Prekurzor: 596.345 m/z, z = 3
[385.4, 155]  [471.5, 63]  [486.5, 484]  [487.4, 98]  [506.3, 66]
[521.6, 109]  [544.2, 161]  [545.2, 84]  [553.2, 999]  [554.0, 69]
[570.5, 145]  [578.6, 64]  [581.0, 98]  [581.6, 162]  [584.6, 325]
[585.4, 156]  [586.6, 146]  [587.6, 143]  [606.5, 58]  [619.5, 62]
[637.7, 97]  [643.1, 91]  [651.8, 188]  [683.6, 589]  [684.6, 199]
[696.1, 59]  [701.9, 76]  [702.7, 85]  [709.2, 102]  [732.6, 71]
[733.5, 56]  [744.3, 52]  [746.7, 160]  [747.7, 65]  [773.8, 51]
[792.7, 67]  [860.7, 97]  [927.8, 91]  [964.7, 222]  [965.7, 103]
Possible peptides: {"LKQDVVPFNFLTPLR": 0.99}
Modified residues: none; Elemental formula: C85H135N21O21; Intensity explained: 66%; Stretches of unproven order: L1-K2, Q3-V5, P7-F8, F10-L11, P13-R15
Fragment assignments: y3 = 385.4; y4 = 486.5; y4 isotope = 487.4; b9++ = 521.6; y9-H2O++ = 544.2; y9++ = 553.2; y5-H2O = 581.6; b5 = 584.6; b5 isotope = 585.4; b11++ = 651.8; b6 = 683.6; b6 isotope = 684.6; y6 = 746.7; y6 isotope = 747.7; y13++ = 773.8; y7 = 860.7; b8 = 927.8

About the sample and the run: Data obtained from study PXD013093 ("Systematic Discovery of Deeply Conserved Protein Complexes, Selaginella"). Sample: Selaginella moellendorffii. Recorded for this sample: run type: fraction series; material: green tissue; extract: native protein extract, size exclusion chromatography; fraction: SEC fraction 23. Digest: trypsin. The peptides were measured on Orbitrap Fusion Lumos. Expect fragment mass errors of up to 0.5 m/z.